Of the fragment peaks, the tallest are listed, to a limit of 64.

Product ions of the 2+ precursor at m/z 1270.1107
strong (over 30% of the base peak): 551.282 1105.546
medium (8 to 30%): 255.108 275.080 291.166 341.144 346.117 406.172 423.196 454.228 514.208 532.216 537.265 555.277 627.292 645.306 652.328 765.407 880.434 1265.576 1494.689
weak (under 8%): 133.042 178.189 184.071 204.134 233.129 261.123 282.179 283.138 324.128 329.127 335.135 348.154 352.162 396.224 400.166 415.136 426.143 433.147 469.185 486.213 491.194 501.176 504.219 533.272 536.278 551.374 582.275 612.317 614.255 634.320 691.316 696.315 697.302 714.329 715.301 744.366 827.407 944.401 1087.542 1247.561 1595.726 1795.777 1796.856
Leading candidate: GGC(+57.02)ASVIVSLTTQC(+57.02)PQDLTPYSGK, 99%
Precursor error: -1.0 ppm
Matched intensity: 69%
Measured neutral mass: 2538.207 Da
Residues whose order the peaks leave open: G1-C3, S9-L10, T12-Q13, P15-Q16, G23-K24
Fragment ions:
133.042: imm(C(cam))
204.134: y2
233.129: internal-PY-CO
261.123: internal-PY
275.080: b3
291.166: y3
341.144: internal-PQD
346.117: b4
348.154: internal-PYS
415.136: b5-H2O
433.147: b5
454.228: y4
501.176: internal-C(+57.02)PQD
504.219: a6
514.208: b6-H2O
532.216: b6
533.272: y5-H2O
551.282: y5
555.277: internal-PQDLT
627.292: b7-H2O
634.320: y6-H2O
645.306: b7
652.328: y6
744.366: b8
765.407: y7
880.434: y8
1087.542: y10-H2O
1105.546: y10
1247.561: y11-H2O
1265.576: y11
1494.689: y13
1595.726: y14

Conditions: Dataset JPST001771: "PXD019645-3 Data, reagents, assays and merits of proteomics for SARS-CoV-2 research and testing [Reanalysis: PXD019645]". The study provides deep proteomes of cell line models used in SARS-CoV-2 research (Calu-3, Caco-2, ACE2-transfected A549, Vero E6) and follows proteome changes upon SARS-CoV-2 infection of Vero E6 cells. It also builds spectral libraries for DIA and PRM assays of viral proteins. The sample: material: cells. The digest was prepared with trypsin. The spectra were recorded on Orbitrap Fusion Lumos.